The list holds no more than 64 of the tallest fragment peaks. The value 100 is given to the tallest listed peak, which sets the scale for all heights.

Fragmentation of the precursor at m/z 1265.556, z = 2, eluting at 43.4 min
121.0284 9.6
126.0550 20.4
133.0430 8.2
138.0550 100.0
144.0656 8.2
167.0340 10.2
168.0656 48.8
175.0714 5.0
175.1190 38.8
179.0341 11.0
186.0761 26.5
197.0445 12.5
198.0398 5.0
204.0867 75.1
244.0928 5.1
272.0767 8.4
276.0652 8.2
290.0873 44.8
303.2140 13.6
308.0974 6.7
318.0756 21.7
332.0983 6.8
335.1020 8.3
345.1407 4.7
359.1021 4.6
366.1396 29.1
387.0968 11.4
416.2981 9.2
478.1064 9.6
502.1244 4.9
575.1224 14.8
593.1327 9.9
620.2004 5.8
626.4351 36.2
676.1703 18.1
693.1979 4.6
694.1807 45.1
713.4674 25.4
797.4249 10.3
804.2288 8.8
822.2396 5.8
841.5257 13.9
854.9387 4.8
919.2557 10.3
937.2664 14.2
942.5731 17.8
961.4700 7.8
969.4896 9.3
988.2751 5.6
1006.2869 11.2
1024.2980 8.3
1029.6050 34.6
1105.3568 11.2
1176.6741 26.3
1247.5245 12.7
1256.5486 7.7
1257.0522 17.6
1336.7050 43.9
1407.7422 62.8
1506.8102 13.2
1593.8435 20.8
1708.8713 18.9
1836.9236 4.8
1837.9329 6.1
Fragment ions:
175.1190: y1
303.2140: y2
416.2981: y3
626.4351: y5
713.4674: y6
841.5257: y7
942.5731: y8
1029.6050: y9
1176.6741: y10
1336.7050: y11
1407.7422: y12
1506.8102: y13
1593.8435: y14
797.4249: y14^2
1708.8713: y15
854.9387: y15^2
1836.9236: y16
969.4896: y17^2
318.0756: b2
478.1064: b3
593.1327: b4
694.1807: b5
822.2396: b6
937.2664: b7
1024.2980: b8
575.1224: b4-18
676.1703: b5-18
804.2288: b6-18
919.2557: b7-18
1006.2869: b8-18
1105.3568: b9-18
1256.5486: prec-18^2
1257.0522: prec-17^2
244.0928: int(QD)
276.0652: int(C[Carbamidomethyl]D)
345.1407: int(DTQ)
133.0430: imm C(cam)
1837.9329: y16 M+1
Assignment: [Formyl]-EC[Carbamidomethyl]C[Carbamidomethyl]DTQDSVAC[Carbamidomethyl]FSTQSPLLKR - very likely
Mods: formylation on the N-terminus, carbamidomethylation on C2, carbamidomethylation on C3 and carbamidomethylation on C11; Calculated mass: 2529.0934 Da; Matched intensity: 57%; Bond coverage: 18 of 20; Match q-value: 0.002; Protein: Vitamin D-binding protein (Gc, P21614); Protein's organism: Mus musculus

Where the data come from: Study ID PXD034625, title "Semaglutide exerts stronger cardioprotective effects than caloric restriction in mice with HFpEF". Species sampled: Mus musculus. Conditions of this sample: material: blood plasma. The protein sample was treated with trypsin for digestion. Fragmentation technique: HCD.